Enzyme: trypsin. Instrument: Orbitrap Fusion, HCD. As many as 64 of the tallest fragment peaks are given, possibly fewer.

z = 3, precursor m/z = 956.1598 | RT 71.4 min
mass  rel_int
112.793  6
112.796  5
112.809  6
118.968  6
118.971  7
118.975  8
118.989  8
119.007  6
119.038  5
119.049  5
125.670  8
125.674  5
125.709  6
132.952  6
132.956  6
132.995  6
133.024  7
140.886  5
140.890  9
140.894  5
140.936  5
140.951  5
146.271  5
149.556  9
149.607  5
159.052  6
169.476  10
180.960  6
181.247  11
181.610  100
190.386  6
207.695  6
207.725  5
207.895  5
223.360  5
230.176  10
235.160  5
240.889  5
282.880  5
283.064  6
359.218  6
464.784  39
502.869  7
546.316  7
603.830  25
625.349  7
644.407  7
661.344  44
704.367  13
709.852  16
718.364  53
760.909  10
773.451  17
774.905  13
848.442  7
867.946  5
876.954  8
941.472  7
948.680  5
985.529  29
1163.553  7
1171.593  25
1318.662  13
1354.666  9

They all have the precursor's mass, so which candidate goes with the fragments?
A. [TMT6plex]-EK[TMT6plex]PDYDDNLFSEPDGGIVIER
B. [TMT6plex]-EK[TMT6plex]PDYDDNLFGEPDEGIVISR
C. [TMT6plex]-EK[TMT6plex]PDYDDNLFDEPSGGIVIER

B

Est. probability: 99%
Explained peaks:
359.218 b(1)
464.784 b(4)++
546.316 b(5)++
603.830 b(6)++
644.407 y(6)
661.344 b(7)++
709.852 b(8)-NH3++
718.364 b(8)++
773.451 y(7)
774.905 b(9)++
848.442 b(10)++
867.946 b(11)-H2O++
876.954 b(11)++
941.472 b(12)++
985.529 y(9)
1171.593 y(11)
1318.662 y(12)